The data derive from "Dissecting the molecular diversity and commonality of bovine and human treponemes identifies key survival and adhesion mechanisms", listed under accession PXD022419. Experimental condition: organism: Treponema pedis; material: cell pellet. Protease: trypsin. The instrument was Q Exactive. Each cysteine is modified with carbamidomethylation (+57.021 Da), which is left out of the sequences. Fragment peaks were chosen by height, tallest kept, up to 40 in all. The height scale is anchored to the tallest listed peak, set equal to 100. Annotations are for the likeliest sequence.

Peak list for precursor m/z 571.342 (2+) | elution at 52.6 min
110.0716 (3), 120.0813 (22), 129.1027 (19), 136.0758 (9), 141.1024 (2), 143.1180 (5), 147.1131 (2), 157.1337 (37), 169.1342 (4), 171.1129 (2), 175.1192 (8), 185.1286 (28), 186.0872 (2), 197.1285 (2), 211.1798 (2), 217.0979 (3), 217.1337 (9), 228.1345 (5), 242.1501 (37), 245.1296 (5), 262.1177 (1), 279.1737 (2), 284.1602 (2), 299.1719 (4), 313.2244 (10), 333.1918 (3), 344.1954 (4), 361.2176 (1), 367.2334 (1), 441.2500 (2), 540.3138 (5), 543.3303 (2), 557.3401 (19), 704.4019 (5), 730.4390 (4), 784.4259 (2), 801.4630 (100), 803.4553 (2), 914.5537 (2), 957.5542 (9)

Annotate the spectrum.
{"175.1192": "y1", "361.2176": "y3", "557.3401": "y5", "279.1737": "y5^2", "704.4019": "y6", "801.4630": "y7", "957.5542": "y9", "185.1286": "b2", "242.1501": "b3", "344.1954": "y3-NH3", "540.3138": "y5-NH3", "157.1337": "a2", "143.1180": "int. IG-CO", "169.1342": "int. VP-CO", "171.1129": "int. IG", "197.1285": "int. VP", "217.1337": "int. PF-CO", "245.1296": "int. PF", "284.1602": "int. PVS", "367.2334": "int. IGVP", "441.2500": "int. VPFP", "120.0813": "F immonium"}

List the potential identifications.
AIGVPFPVSVR - 99%

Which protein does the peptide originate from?
S-adenosylmethionine synthase (metK, S6A5A6, Treponema pedis), residues 357 to 367.

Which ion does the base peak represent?
The signal at m/z 801.4630 is annotated y7: the last 7 residues (PFPVSVR), charge 1+.

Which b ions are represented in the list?
b2 and b3.

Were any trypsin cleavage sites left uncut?
Missed sites: 0.